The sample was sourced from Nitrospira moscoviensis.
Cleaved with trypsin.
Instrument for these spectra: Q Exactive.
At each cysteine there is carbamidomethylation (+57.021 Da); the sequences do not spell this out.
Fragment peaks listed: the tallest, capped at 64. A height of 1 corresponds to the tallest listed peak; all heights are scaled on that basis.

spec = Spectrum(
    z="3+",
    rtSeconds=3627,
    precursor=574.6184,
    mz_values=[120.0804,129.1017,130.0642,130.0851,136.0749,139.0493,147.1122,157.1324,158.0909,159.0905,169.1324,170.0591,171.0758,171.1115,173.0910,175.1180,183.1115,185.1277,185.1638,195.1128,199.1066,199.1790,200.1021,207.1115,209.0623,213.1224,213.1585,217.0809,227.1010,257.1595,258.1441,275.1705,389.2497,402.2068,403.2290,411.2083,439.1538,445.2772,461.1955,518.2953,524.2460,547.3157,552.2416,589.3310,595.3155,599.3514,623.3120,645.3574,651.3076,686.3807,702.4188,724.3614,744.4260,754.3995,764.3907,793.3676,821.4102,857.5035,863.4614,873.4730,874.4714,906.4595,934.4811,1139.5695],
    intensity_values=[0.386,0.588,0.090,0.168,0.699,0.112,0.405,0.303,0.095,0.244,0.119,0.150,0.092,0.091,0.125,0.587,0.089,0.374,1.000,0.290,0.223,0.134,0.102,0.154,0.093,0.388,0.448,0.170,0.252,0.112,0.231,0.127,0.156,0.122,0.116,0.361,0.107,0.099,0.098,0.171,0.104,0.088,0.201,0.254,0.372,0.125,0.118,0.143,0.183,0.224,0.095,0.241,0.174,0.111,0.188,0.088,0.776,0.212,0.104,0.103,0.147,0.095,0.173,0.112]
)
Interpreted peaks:
m/z 175.12: y1
m/z 389.25: y3
m/z 518.30: y4
m/z 589.33: y5
m/z 702.42: y6
m/z 873.47: y8
m/z 217.08: b2
m/z 158.09: y1-17
m/z 623.31: y11-17^2
m/z 120.08: immonium F
Ranking:
1. TDTAAFNQGNLAETLR (confidence 90%)
PTMs: none
Error: -2.7 ppm
Share of listed intensity explained: 15%
Bond coverage: 7 of 15
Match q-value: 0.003
Order taken from the database: T1-D2, T3-Q8, G9-N10, T14-L15
Likely co-fragmented peptide: VLLADDHVLVAEGIQK [z=3] - y1 147.11, b2 213.16, y2 275.17, y4 445.28, y6 645.36, y7 744.43, b7 764.39, y8 857.50, b8 863.46